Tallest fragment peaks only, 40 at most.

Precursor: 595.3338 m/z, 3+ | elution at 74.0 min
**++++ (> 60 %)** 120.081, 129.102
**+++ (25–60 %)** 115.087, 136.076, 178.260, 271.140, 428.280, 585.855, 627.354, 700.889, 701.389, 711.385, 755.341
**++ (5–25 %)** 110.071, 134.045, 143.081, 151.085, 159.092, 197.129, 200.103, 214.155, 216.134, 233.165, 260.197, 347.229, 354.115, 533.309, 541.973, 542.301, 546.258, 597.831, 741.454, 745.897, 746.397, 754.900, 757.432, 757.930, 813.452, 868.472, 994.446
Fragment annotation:
m/z 110.071: imm. H
m/z 115.087: a2
m/z 120.081: imm. F
m/z 143.081: b2
m/z 159.092: imm. W
m/z 200.103: AQ internal
m/z 216.134: SK internal
m/z 260.197: y2
m/z 271.140: b3
m/z 347.229: y3
m/z 533.309: y4
m/z 542.301: y9^2
m/z 627.354: y11^2
m/z 700.889: y12^2
m/z 701.389: y12^2 M+1
m/z 757.432: y13^2
m/z 757.930: y13^2 M+1
Possible peptides: {"AAQIFGLSNHLVWSKL": "secure, 99%"}
Elemental formula: C84H130N22O21
Calculated monoisotopic mass: 1782.9781 Da
Precursor error: +0.8 ppm
Share of listed intensity explained: 49%
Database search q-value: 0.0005
From protein: Bifunctional phosphoribosylaminoimidazole carboxylase/phosphoribosylaminoimidazole succinocarboxamide synthetase (PAICS, P22234)
Measured neutral mass: 1782.980 Da
Residues whose order the peaks leave open: G6-L7, S8-V12, K15-L16

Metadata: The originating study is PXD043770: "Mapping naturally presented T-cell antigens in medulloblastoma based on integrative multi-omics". The sample derives from Homo sapiens. Experimental condition: material: brain tumor tissue; clinical group: medulloblastoma; extract: HLA class II immunoprecipitation (Tü39 and L243). The peptides were analyzed without enzymatic digestion. Fragmentation: HCD; instrument: Orbitrap Fusion Lumos.